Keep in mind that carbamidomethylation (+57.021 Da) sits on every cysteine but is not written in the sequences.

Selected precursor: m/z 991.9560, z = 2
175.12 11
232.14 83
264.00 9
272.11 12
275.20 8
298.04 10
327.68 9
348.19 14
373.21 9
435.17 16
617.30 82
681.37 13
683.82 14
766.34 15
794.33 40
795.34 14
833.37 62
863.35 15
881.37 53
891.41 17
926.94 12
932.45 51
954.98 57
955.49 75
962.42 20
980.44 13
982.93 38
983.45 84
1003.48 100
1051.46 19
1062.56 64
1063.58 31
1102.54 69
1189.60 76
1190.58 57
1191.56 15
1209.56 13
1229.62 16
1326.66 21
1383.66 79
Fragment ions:
mz,ion
175.12,y1 +R
232.14,y2 +G
617.30,y6
833.37,y8 +TD
932.45,y9 +V
1003.48,y10 +A
1102.54,y11 +V
1189.60,y12 +S
1326.66,y13 +H
1383.66,y14 +G
794.33,b7
881.37,b8 +S
980.44,b9 +V
1051.46,b10 +A
683.82,b13++ +VTD
272.11,b3-H2O
435.17,b4-H2O
863.35,b8-H2O
962.42,b9-H2O
766.34,a7
982.93,precursor-H2O++
983.45,precursor-NH3++
Peptide call: MASYFGHSVAVTDVNGDGR (near certain)
Modifications: none
Calculated monoisotopic mass: 1981.8952 Da
Precursor error: +1.1 ppm
Intensity explained: 69%
Organism: Homo sapiens
Measured neutral mass: 1981.897 Da
Residues the ladder does not order: M1-F5, T12-D13, V14-D17

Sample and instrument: The sample under study is from Homo sapiens. Conditions of this sample: material: peripheral blood mononuclear cell nuclear extract; treatment: none (nuclear proteome); extract: nuclear extract, FASP digest; method: label-free, SAX fractionation; fraction: SAX pH 6. Fragment ions were generated by HCD.